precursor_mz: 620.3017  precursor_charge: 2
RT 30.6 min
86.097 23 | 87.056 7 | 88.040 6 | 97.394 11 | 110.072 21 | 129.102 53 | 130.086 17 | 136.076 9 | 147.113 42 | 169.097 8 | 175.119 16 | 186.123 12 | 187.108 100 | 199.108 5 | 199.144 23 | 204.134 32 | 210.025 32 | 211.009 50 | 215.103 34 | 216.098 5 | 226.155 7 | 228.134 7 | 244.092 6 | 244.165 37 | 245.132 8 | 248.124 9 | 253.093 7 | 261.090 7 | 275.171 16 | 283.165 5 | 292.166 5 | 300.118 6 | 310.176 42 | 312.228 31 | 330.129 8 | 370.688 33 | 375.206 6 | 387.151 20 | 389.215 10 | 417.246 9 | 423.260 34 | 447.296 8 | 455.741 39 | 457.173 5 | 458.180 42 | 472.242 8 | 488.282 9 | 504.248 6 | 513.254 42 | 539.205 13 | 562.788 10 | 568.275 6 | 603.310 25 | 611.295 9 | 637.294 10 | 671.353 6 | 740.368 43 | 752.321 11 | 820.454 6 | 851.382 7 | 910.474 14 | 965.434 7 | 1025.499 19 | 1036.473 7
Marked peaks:
- imm L/I, 86.097
- imm N, 87.056
- a1, 88.040
- imm H, 110.072
- y1-H2O, 129.102
- y1-NH3, 130.086
- y1, 147.113
- y2-H2O, 186.123
- a2, 187.108
- y2, 204.134
- b2, 215.103
- HD internal, 253.093
- y3, 275.171
- b3, 330.129
- y7++, 370.688
- b4, 387.151
- y4, 389.215
- y9++, 455.741
- y5, 488.282
- y10-H2O++, 504.248
- y10++, 513.254
- y11++, 562.788
- y6, 603.310
- precursor-H2O++, 611.295
- b6, 637.294
- y7, 740.368
- b7, 752.321
- b8, 851.382
- y9, 910.474
- b9, 965.434
- y10, 1025.499
- b10, 1036.473
Match: DVDGLHDVNAGK
P(correct): 0.99
PTMs: none | Molecular formula: C51H82N16O20 | Monoisotopic mass: 1238.5891 Da | Matched intensity: 60% | Bonds covered: 11 of 11 | Precursor neutral mass: 1238.589 Da | Residues the ladder does not order: none

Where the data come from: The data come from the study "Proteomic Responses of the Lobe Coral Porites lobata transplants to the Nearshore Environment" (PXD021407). organism=Porites lobata. Coral host S9 fraction in 6 M urea, centrifuged to remove zooxanthellae; reduced, alkylated, trypsin-digested; nanoLC C18 (5-35% acetonitrile, 90 min) on Q Exactive, top-20 DDA, triplicate injections, QC every 5th injection. Sample conditions: material: coral fragment; extract: host S9 post-mitochondrial protein fraction, tryptic digest. Protein cleavage by trypsin. The instrument was Q Exactive, and the fragmentation method was HCD.